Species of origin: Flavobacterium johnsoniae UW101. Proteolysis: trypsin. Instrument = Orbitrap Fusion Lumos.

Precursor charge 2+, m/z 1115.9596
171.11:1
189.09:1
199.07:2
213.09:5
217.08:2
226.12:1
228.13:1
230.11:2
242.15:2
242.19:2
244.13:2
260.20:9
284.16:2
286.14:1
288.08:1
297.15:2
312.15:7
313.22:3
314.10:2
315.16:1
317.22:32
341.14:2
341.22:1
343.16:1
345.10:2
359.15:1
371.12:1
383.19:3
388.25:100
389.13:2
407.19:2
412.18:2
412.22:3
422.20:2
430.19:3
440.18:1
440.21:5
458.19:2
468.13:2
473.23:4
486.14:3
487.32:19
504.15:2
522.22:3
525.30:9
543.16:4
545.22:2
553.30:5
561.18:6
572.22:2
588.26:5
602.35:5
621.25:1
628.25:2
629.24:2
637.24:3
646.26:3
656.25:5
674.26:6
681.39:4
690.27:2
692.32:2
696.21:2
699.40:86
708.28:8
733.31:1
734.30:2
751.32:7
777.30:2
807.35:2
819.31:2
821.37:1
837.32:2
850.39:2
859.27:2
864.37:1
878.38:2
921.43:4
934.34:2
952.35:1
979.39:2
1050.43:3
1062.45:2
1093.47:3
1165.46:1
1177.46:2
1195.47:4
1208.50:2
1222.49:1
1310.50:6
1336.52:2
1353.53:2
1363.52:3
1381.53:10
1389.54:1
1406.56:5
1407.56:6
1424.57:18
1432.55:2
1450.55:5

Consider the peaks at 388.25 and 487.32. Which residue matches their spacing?
Spacing 99.07 -> valine (V), residue mass 99.07.

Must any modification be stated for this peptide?
Yes, it bears trioxidation on C14.

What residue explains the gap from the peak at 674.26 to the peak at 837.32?
The match is tyrosine (Y): gap 163.06, residue mass 163.06.

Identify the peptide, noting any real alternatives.
DTDGDGIYDKDDAC(triox)PDVAGLK [very likely]

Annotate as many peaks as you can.
388.25 y4, 699.40 y7, 317.22 y3, 487.32 y5, 1381.53 b13, 260.20 y2, 312.15 internal PDV, 674.26 b7, 561.18 b6, 1310.50 b12, 553.30 internal PDVAGL, 213.09 internal PD, 440.21 internal PDVAG, 656.25 b7-H2O, 602.35 y6, 1195.47 b11, 681.39 y7-H2O, 543.16 b6-H2O, 921.43 y9, 486.14 b5-H2O, 430.19 internal KDDA, 383.19 internal PDVA, 1363.52 b13-H2O, 646.26 a7, 522.22 internal YDKD, 345.10 internal DGDG, 819.31 b8-H2O, 217.08 b2, 199.07 b2-H2O, 837.32 b8, 934.34 b9-H2O, 504.15 b5, 389.13 b4, 1353.53 a13, 314.10 b3-H2O, 1177.46 b11-H2O, 407.19 internal YDK, 244.13 internal DK, 242.19 y2-H2O, 850.39 y8, 242.15 internal AGL, 189.09 a2, 228.13 internal VAG, 371.12 b4-H2O, 286.14 internal DGI, 343.16 internal GDGI, 341.22 internal VAGL, 288.08 internal DGD, 952.35 b9, 171.11 internal GI, 359.15 internal DKD